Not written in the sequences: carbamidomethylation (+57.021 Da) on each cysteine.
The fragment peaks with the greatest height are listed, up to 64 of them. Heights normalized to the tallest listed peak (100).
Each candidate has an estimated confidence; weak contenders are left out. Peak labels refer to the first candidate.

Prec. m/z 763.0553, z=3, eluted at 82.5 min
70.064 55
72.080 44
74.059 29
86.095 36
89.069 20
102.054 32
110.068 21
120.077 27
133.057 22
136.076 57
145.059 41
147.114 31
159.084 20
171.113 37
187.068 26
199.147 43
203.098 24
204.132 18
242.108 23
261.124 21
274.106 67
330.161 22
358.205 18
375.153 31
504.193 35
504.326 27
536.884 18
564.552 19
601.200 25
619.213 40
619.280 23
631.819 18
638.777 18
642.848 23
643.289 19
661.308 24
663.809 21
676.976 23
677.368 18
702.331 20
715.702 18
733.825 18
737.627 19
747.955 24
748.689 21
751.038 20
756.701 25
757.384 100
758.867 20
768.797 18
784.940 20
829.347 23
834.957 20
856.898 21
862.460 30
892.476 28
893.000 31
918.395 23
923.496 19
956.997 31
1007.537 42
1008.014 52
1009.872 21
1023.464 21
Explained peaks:
757.384 → p-NH3+++
274.106 → b3+
70.064 → immonium P
72.080 → immonium V
1007.537 → y19++
145.059 → b2+
619.213 → b6+
171.113 → internal AV
86.095 → immonium L/I
504.193 → b5+
102.054 → immonium E
147.114 → y1+
956.997 → y18++
375.153 → b4+
862.460 → y8+
74.059 → y1++
892.476 → y17++
504.326 → y4+
187.068 → internal GE
601.200 → b6-H2O+
619.280 → b12-H2O++
856.898 → b17++
663.809 → b13++
110.068 → immonium H
834.957 → y16++
677.368 → y13++
204.132 → y3++
Call: SGETEDTTIAHLAVATDAPFIK
Estimated confidence: high, 99%
PTMs: none | Chemical formula: C100H159N25O36 | Monoisotopic mass: 2286.1380 Da | Cleavages seen: 12 of 21 | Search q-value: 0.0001 | Protein match: Enolase (eno, I3R8A0) | Order not shown by the fragments: S1-G2, T7-I9, A10-A13, A15-D17, F20-I21

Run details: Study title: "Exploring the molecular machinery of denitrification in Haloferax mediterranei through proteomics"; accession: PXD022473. Species of origin: Haloferax mediterranei ATCC 33500. The sample: strain: R-4 (ATCC 33500); material: membrane fraction (detergent micelles); genotype: wild type; treatment: anaerobic with 50 mM nitrate (denitrifying); time: 6 days anaerobic incubation; medium: 20% salt water with 0.5% yeast extract; extract: Triton X-100 solubilised membrane proteins; method: reversed-phase peptide LC, positive ESI QTOF, Auto MS/MS. Cleavage enzyme: trypsin. The technique used to fragment the peptides was CID.